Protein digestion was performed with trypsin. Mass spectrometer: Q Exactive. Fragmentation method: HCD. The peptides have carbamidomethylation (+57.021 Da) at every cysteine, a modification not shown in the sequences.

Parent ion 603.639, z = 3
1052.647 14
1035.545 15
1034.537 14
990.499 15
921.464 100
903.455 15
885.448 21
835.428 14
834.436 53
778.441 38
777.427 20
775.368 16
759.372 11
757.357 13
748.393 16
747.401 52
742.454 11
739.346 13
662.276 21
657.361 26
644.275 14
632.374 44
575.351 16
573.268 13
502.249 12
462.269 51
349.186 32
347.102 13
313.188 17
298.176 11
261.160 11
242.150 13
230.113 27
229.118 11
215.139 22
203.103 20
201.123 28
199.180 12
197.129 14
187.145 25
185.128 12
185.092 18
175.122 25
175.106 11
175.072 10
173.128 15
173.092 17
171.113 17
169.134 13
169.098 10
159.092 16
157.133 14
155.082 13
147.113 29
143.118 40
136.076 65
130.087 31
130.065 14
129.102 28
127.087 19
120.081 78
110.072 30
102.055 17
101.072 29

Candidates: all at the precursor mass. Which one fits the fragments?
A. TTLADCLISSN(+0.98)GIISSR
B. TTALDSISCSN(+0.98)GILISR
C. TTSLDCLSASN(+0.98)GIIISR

(A)
b and y ions matched: 13 for A, 3 for B and 2 for C.

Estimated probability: 0.99
Peaks accounted for: 175.122 is y_1, 349.186 is y_3, 462.269 is y_4, 575.351 is y_5, 632.374 is y_6, 747.401 is y_7, 834.436 is y_8, 921.464 is y_9, 1034.537 is y_10, 203.103 is b_2, 502.249 is b_5, 662.276 is b_6, 775.368 is b_7, 903.455 is y_9-H2O, 185.092 is b_2-H2O, 298.176 is b_3-H2O, 644.275 is b_6-H2O, 757.357 is b_7-H2O, 175.106 is a_2, 347.102 is internal-ADC, 1035.545 is y_10 isotope